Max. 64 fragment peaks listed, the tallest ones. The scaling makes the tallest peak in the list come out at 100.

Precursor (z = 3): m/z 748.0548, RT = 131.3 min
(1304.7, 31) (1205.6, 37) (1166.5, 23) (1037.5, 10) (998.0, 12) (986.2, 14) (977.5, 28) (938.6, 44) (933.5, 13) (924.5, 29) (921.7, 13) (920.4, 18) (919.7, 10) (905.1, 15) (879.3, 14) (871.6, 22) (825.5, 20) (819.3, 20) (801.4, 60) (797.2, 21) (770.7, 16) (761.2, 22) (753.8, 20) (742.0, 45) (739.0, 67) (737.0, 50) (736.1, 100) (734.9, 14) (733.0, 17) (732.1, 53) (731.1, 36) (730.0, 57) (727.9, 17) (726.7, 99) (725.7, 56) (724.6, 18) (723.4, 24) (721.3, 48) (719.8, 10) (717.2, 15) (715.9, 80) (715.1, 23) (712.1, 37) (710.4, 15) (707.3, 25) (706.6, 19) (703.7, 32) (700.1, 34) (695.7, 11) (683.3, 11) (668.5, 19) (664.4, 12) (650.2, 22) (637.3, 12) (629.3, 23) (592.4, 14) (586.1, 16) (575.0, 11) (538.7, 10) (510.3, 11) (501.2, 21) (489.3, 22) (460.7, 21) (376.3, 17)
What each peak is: 501.2 = y(4)+; 629.3 = y(5)+; 801.4 = y(7)+; 938.6 = y(8)+; 1037.5 = y(9)+; 1166.5 = y(10)+; 797.2 = y(14)++; 650.2 = b(3)+; 977.5 = b(6)+; 1205.6 = b(8)+; 1304.7 = b(9)+; 721.3 = b(10)++; 871.6 = b(13)++; 986.2 = b(15)++; 920.4 = y(8)-H2O+; 460.7 = y(8)-H2O++ or y(12)+++; 742.0 = precursor-H2O+++
ID: (+229.16)-SWFVNNVEVHTAQTQPR - 0.99
Molecular formula: C97[13C]4H153N28[15N]O29 | Theoretical neutral mass: 2241.1494 Da | Mass error: -3.0 ppm | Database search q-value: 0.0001 | Measured neutral mass: 2241.143 Da | Stretches of unproven order: S1-F3, V4-N6, T11-A12, T14-Q15, P16-R17

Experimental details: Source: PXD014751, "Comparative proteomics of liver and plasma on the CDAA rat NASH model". The sample was sourced from Rattus norvegicus. Sample conditions: strain: Han Wistar (RjHan:WI); time: 12 weeks on diet; diet: CDAA and CSAA animals mixed in one TMT plex. Proteins were digested with trypsin. Mass spectrometer Orbitrap Fusion Lumos, fragmentation CID. MS2 resolution: low (0.5 m/z tolerance).